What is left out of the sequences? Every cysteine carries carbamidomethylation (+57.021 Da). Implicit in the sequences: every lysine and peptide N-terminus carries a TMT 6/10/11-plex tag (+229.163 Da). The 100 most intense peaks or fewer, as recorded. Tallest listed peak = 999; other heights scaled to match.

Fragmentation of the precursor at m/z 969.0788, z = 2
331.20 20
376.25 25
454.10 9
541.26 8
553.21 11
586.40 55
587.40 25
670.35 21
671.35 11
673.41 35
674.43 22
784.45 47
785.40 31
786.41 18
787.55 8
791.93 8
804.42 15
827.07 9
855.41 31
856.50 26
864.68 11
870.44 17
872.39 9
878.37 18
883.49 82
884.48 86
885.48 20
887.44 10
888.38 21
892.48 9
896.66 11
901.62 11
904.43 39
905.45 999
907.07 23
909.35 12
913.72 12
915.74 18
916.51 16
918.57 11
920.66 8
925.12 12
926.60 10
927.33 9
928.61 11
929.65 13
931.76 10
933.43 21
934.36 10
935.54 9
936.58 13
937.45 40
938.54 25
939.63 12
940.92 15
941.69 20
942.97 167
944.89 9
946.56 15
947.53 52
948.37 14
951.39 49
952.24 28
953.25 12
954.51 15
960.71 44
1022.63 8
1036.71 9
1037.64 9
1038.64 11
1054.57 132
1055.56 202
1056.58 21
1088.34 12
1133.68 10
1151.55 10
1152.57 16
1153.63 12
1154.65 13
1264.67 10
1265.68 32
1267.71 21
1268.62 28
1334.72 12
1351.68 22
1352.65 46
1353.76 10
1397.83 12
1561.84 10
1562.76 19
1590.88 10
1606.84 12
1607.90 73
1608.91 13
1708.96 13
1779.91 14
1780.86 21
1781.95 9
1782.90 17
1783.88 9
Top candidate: TPLENVPGNLSPIK
P(correct): 90%
Mods: only the fixed ones
Molecular formula: C82[13C]8H151N19[15N]2O25
Bonds covered: 7 of 13
From protein: Neurobeachin (Nbea, Q9EPN1)
Protein positions: 1509-1522
Species: Mus musculus
Observed mass: 1936.143 Da
Order not shown by the fragments: P2-E4, P7-L10, P12-I13
Explained peaks:
- b1+, 331.20
- y1+, 376.25
- y3+, 586.40
- y3+ iso1, 587.40
- b4+, 670.35
- b4+ iso1, 671.35
- y4+, 673.41
- b5+, 784.45
- b5+ iso1, 785.40
- a6+, 855.41
- b6+, 883.49
- y8+, 1054.57
- y10+, 1267.71
- b11+, 1351.68

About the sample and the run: The sample under study is from Mus musculus. The peptides result from digestion with trypsin. Fragmentation by CID; spectra measured on Orbitrap Fusion Lumos. MS2 resolution: low (0.5 m/z tolerance).